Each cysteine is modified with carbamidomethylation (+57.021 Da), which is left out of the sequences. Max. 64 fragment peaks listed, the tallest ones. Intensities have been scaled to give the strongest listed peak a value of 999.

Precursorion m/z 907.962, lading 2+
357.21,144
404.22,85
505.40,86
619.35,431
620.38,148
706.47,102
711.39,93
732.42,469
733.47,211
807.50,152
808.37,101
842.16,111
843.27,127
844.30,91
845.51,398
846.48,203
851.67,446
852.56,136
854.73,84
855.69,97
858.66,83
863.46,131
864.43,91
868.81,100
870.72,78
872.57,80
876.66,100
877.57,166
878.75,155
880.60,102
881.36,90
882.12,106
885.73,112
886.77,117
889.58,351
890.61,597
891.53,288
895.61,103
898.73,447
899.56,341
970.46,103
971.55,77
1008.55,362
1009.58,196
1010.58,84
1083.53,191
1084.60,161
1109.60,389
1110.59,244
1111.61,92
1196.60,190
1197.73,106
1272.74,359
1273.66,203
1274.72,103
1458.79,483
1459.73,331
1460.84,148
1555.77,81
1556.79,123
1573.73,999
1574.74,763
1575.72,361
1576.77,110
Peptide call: IKN[Deamidated]GEYTYIINTTAGR - very high, 98%
Mods: deamidation on N3
Theoretical neutral mass: 1813.9210 Da
Bond coverage: 11 of 15
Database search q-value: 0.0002
Marked peaks:
357.21,144 (b3)
404.22,85 (y4)
505.40,86 (y5)
619.35,431 (y6)
620.38,148 (y6 isotope)
706.47,102 (b6 or b12^2+)
711.39,93 (?)
732.42,469 (y7)
733.47,211 (y7 isotope)
807.50,152 (b7)
808.37,101 (b7 isotope)
842.16,111 (?)
843.27,127 (?)
844.30,91 (?)
845.51,398 (y8)
846.48,203 (y8 isotope)
851.67,446 (y15^2+)
852.56,136 (?)
854.73,84 (?)
855.69,97 (?)
858.66,83 (?)
863.46,131 (?)
864.43,91 (?)
868.81,100 (?)
870.72,78 (?)
872.57,80 (?)
876.66,100 (?)
877.57,166 (?)
878.75,155 (?)
880.60,102 (?)
881.36,90 (?)
882.12,106 (?)
885.73,112 (?)
886.77,117 (?)
889.58,351 (?)
890.61,597 (?)
891.53,288 (?)
895.61,103 (?)
898.73,447 (precursor-18^2+)
899.56,341 (?)
970.46,103 (b8)
971.55,77 (b8 isotope)
1008.55,362 (y9)
1009.58,196 (y9 isotope)
1010.58,84 (?)
1083.53,191 (b9)
1084.60,161 (b9 isotope)
1109.60,389 (y10)
1110.59,244 (y10 isotope)
1111.61,92 (?)
1196.60,190 (b10)
1197.73,106 (b10 isotope)
1272.74,359 (y11)
1273.66,203 (y11 isotope)
1274.72,103 (?)
1458.79,483 (y13)
1459.73,331 (y13 isotope)
1460.84,148 (?)
1555.77,81 (y14-18 or a14)
1556.79,123 (?)
1573.73,999 (y14)
1574.74,763 (y14 isotope)
1575.72,361 (?)
1576.77,110 (?)

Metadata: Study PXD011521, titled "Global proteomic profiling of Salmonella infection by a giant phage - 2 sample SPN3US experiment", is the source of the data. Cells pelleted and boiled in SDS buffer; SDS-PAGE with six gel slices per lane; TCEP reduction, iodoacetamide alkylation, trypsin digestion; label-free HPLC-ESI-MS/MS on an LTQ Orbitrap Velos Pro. Digestion: trypsin. Which instrument? LTQ Orbitrap Velos. Expect fragment mass errors of up to 0.5 m/z.